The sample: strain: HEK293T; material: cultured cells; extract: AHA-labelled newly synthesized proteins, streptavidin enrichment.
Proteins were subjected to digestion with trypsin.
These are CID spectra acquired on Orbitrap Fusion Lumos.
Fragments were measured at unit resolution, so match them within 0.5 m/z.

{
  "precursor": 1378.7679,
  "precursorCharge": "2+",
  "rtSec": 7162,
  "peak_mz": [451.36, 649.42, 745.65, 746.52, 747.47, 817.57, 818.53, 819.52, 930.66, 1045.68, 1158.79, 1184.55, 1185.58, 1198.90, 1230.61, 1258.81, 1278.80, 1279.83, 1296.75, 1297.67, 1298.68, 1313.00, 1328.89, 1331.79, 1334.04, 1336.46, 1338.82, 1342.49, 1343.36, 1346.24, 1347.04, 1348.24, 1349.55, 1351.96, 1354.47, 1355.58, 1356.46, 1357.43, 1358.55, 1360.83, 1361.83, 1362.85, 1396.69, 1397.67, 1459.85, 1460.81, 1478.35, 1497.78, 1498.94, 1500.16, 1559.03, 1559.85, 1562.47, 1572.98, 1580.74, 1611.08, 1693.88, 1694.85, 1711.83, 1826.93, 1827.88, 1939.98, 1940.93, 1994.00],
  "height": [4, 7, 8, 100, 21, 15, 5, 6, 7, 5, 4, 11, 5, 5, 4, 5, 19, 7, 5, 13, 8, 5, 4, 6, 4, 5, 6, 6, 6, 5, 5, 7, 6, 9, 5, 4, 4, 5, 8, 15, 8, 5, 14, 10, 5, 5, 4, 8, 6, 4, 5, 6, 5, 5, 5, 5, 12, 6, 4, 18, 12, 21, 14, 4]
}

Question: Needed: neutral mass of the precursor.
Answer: 2755.521 Da; that is (m/z − 1.00728) times 2.

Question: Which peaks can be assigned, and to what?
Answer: 746.52 y4 | 747.47 y4 iso1 | 1939.98 b15 | 1826.93 b14 | 1360.83 y10 | 817.57 y5 | 1396.69 b10 | 1940.93 b15 iso1 | 1297.67 b9 | 1693.88 b13-H2O | 1827.88 b14 iso1 | 1184.55 b8 | 1397.67 b10 iso1 | 1497.78 b11 | 1298.68 b9 iso1 | 1361.83 y10 iso1 | 649.42 y3 | 930.66 y6 | 1498.94 b11 iso1 | 819.52 b5 | 1459.85 y11 | 1045.68 y7 | 818.53 y5 iso1 | 1572.98 y12 | 1185.58 b8 iso1 | 1580.74 b12-H2O | 1460.81 y11 iso1 | 1158.79 y8 | 1994.00 b16-NH3 | 451.36 y1 | 1711.83 b13

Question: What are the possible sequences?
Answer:
1. (+304.21)-AQLSDYSDIVTTLDLAPPTK(+304.21)	very strong

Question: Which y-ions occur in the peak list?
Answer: y1, y3, y4, y5, y6, y7, y8, y10, y11 and y12.

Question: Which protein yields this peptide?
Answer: Double-strand-break repair protein rad21 homolog (RAD21, O60216), residues 339 to 358.

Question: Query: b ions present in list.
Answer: b5, b8, b9, b10, b11, b13, b14 and b15.

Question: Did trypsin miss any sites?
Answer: Count: 0.